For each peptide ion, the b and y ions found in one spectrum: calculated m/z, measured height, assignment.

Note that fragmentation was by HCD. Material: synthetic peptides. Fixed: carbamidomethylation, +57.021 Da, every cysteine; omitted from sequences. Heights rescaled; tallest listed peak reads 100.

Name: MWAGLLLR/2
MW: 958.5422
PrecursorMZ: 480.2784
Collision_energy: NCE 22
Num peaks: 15
175.119 1 y1+
288.203 2 y2+
318.127 44 b2+
321.719 1 y6++
389.164 9 b3+
401.287 5 y3+
414.758 8 y7++
446.186 2 b4+
514.371 3 y4+
559.270 1 b5+
571.393 25 y5+
642.430 100 y6+
672.354 1 b6+
785.438 1 b7+
828.509 22 y7+

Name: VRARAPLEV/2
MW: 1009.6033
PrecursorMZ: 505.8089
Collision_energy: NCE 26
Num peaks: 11
118.086 3 y1+
247.129 3 y2+
256.177 2 b2+
382.748 2 b7++
447.269 23 b8++
456.275 100 y8++
457.266 4 y4+
483.315 3 b4+
528.303 2 y5+
554.352 2 b5+
755.441 7 y7+

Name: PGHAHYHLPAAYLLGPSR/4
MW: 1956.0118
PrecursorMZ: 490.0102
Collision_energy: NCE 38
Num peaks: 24
155.081 5 b2+
175.119 25 y1+
180.106 12 y3++
208.616 4 y4++
262.151 8 y2+
292.140 3 b3+
359.204 29 y3+
363.178 4 b4+
400.683 22 b7++
416.225 100 y4+
457.225 37 b8++
500.236 5 b5+
505.751 9 b9++
529.309 67 y5+
541.270 47 b10++
576.789 57 b11++
642.393 7 y6+
658.320 8 b12++
663.300 5 b6+
800.359 14 b7+
805.457 3 y7+
913.443 28 b8+
1081.533 2 b10+
1152.570 4 b11+

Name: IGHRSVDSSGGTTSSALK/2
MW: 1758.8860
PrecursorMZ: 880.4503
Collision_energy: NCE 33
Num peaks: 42
147.113 48 y1+
260.197 52 y2+
308.172 9 b3+
331.234 24 y3+
418.266 24 y4+
464.273 14 b4+
470.236 3 b9++
498.746 14 b10++
505.298 23 y5+
527.257 12 b11++
551.305 4 b5+
555.767 5 y12++
577.781 36 b12++
605.302 4 y13++
606.346 7 y6+
628.305 24 b13++
648.818 4 y14++
650.373 11 b6+
671.821 15 b14++
715.337 17 b15++
726.868 4 y15++
750.856 33 b16++
764.415 4 y8+
765.400 100 b7+
795.398 10 y16++
807.398 21 b17++
821.436 8 y9+
823.908 4 y17++
852.432 6 b8+
908.468 5 y10+
939.464 10 b9+
995.500 37 y11+
996.486 31 b10+
1053.507 16 b11+
1110.527 11 y12+
1154.555 15 b12+
1255.603 10 b13+
1296.628 8 y14+
1342.635 5 b14+
1429.667 7 b15+
1500.704 25 b16+
1613.788 13 b17+

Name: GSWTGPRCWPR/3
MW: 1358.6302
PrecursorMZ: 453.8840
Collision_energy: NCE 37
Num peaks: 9
145.061 11 b2+
175.119 43 y1+
272.172 19 y2+
436.221 11 y6++
458.251 8 y3+
464.732 49 y7++
515.256 100 y8++
608.296 38 y9++
618.282 16 y4+